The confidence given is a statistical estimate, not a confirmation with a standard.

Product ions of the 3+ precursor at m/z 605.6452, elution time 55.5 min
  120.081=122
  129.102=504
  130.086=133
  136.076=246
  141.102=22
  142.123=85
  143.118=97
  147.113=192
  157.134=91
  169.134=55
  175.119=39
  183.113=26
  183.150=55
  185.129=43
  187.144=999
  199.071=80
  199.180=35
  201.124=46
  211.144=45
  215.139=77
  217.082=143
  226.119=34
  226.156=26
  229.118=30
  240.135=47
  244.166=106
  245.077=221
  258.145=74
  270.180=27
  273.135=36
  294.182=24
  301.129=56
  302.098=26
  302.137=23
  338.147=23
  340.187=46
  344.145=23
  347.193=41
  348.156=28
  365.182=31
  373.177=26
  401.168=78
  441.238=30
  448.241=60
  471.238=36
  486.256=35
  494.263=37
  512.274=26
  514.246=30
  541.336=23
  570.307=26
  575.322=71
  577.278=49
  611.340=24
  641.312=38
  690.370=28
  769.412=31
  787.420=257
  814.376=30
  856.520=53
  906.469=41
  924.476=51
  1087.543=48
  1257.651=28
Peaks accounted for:
ion	m/z
y1-H2O	129.102
y1-NH3	130.086
Y immonium	136.076
y1	147.113
int PI-CO	183.150
a2	187.144
int ID-CO	201.124
int PI	211.144
b2	215.139
int DE-CO	217.082
int ID	229.118
int DE	245.077
y2-H2O	258.145
int VGI	270.180
int YH-CO	273.135
int YH	301.129
int ETA	302.137
int PIE	340.187
int DEV	344.145
y3	347.193
int DEVG	401.168
int PIET	441.238
y4	448.241
int GIYH	471.238
int PIETA	512.274
y5	577.278
int PIETAE	641.312
y6	690.370
y7-H2O	769.412
y7	787.420
y8-H2O	906.469
y8	924.476
y9	1087.543
y11	1257.651
Top hit: TIDEVGIYHPIETAEK 0.99
Molecular formula: C81H127N19O28
Calculated mass: 1813.9098 Da
Mass error: +2.2 ppm
Matched intensity: 73%
Taxon: Treponema denticola
Order not fixed by the main ion series: T1-I2, D3-V5, G6-I7, A14-E15

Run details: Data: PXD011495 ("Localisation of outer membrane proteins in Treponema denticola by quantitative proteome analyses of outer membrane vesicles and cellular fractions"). The sample was taken from Treponema denticola ATCC 35405. Sample conditions: strain: ATCC 35405. Protease: trypsin. Tandem mass spectra were obtained on Q Exactive by means of HCD fragmentation.